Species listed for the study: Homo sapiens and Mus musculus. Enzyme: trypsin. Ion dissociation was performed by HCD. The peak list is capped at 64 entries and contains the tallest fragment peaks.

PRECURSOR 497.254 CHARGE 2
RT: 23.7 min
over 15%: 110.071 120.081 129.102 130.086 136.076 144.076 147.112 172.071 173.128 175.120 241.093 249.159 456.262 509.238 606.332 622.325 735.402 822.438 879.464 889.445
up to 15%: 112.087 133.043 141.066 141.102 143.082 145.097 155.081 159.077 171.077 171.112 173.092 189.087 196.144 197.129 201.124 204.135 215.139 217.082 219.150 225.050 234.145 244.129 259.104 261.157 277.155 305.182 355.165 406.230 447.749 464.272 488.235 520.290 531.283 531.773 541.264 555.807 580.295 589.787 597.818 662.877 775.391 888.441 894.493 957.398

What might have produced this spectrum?
* NGSLICTASK, 99%

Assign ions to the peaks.
509.238 (y5); 129.102 (y1-H2O); 622.325 (y6); 735.402 (y7); 147.112 (y1); 172.071 (b2); 822.438 (y8); 241.093 (b3-H2O); 130.086 (y1-NH3); 144.076 (a2); 879.464 (y9); 234.145 (y2); 259.104 (b3); 305.182 (y3); 406.230 (y4); 355.165 (b4-NH3)

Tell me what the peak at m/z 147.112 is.
m/z 147.112: y1, the last residue (K), charge 1+.

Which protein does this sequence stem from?
Coronin-1C (CORO1C, Q9ULV4, Homo sapiens), residues 185 to 194 (shared; other genes: 1).